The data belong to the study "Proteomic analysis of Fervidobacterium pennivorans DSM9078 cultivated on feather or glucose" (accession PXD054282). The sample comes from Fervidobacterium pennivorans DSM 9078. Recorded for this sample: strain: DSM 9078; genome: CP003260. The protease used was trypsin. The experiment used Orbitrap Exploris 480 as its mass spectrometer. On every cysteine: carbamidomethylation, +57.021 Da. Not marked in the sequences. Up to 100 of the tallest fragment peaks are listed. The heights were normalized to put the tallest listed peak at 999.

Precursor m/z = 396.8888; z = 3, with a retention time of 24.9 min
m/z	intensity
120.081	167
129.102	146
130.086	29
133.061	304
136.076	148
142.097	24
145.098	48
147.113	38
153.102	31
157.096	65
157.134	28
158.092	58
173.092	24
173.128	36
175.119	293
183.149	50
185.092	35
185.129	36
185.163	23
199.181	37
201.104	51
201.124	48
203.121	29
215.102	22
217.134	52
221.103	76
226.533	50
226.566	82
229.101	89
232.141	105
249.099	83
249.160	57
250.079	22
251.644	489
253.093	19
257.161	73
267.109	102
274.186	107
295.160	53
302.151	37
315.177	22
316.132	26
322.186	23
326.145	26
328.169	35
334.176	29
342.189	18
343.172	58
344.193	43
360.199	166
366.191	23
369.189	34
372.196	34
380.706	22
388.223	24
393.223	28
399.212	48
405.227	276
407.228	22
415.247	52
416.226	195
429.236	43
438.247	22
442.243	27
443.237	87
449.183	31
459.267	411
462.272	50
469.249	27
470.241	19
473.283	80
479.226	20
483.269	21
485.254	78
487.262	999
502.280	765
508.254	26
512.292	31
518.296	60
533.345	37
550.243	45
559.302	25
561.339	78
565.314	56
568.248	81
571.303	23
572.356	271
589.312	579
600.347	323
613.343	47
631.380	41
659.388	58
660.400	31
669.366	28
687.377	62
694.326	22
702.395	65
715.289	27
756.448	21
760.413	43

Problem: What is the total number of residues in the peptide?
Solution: Residue count: 11.

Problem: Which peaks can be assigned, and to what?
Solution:
175.119 y1 +R
274.186 y2 +V
405.227 y3 +M
502.280 y4 +P
251.644 y4^2
589.312 y5 +S
295.160 y5^2
702.395 y6 +I
315.177 b3 +RAS
158.092 b3^2
416.226 b4 +T
487.262 b5 +A
600.347 b6 +I
687.377 b7 +S
344.193 b7^2
257.161 y2-NH3
485.254 y4-NH3
571.303 y5-H2O
469.249 b5-H2O
669.366 b7-H2O
459.267 a5
145.098 int. TA-CO
157.096 int. SP-CO
157.134 int. AI-CO
173.092 int. TA
173.128 int. IS-CO
185.092 int. SP
185.129 int. AI
201.104 int. PM-CO
201.124 int. IS
229.101 int. PM
316.132 int. SPM
328.169 int. PMV

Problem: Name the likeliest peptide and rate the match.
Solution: RASTAISPMVR
Certainty: almost certain, 99%
Looks chimeric with: EHPFGM[+15.9949]IQGR, charge 3, m/z 396.53; its peaks: y2 232.141, b2 267.109, y3 360.199, y4 473.283, b5 568.248, b6 715.289